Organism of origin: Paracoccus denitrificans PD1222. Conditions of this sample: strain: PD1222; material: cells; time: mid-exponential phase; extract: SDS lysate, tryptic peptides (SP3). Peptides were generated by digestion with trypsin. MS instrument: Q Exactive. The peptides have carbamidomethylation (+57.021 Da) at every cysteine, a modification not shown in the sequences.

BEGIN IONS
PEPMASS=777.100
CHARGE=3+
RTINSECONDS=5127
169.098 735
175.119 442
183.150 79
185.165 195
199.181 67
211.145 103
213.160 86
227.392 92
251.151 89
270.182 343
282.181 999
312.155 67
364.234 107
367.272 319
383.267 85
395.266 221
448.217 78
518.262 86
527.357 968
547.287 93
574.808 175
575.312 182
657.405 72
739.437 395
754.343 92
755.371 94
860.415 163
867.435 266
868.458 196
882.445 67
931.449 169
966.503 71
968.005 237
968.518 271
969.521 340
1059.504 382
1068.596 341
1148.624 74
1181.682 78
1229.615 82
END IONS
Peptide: IPAIPVEHQYIVTEPDPALVK
Est. probability: 90%
Could also be: none in contention
PTMs: none
Chemical formula: C109H173N25O31
Intensity explained: 61%
Backbone bonds with an ion: 8 of 20
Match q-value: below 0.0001
From protein: FAD dependent oxidoreductase (Pden_1940, A1B3D9)
Residues: 230-250
Protein's organism: Paracoccus denitrificans
Stretches of unproven order: I1-P2, P5-Y10, T13-E14, P15-D16, P17-K21
Peaks accounted for:
527.357	y5+
739.437	y7+
969.521	y9+
1068.596	y10+
1181.682	y11+
211.145	b2+
282.181	b3+
395.266	b4+
574.808	b10++
968.518	b9-NH3+
183.150	a2+
367.272	a4+
169.098	int. PA
185.165	int. IV-CO
213.160	int. IV
575.312	b10++ isotope